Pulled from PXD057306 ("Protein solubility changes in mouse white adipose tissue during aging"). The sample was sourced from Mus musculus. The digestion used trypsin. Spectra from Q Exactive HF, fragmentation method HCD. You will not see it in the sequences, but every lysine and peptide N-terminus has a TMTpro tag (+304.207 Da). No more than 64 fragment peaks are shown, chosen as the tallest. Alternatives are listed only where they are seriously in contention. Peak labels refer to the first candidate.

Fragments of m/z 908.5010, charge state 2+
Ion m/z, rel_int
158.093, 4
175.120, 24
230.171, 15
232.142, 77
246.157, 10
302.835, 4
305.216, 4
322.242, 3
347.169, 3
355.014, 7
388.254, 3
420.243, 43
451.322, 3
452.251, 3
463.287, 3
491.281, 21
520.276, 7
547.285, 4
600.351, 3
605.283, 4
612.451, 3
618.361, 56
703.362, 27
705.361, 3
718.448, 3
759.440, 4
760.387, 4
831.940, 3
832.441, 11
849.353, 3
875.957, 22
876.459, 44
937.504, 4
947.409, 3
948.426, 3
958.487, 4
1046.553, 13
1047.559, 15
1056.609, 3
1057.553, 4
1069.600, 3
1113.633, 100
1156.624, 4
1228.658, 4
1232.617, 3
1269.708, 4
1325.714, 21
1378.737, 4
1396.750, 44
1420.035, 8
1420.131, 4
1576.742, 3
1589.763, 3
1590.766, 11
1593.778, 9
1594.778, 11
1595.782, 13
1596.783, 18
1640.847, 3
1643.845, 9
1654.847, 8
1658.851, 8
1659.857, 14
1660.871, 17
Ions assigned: 175.120 -> y1, 232.142 -> y2, 347.169 -> y3, 547.285 -> y5, 759.440 -> y7, 1056.609 -> y10, 1113.633 -> y11, 1228.658 -> y12, 1325.714 -> y13, 1396.750 -> y14, 420.243 -> b1, 491.281 -> b2, 703.362 -> b4, 760.387 -> b5, 958.487 -> b7, 1057.553 -> b8, 1156.624 -> b9, 1269.708 -> b10, 158.093 -> y1-NH3, 1378.737 -> y14-H2O, 463.287 -> a2, 305.216 -> intact tag
Suggested sequence: DAPDGPTVVLTVDGR
Probability correct: 0.99
Mods: only the fixed ones
Elemental formula: C72[13C]7H131N19[15N]2O27
Calculated mass: 1814.9699 Da
Error: +9.7 ppm
Organism: Mus musculus
Precursor neutral mass: 1814.987 Da
Residues the ladder does not order: P6-T7, T11-V12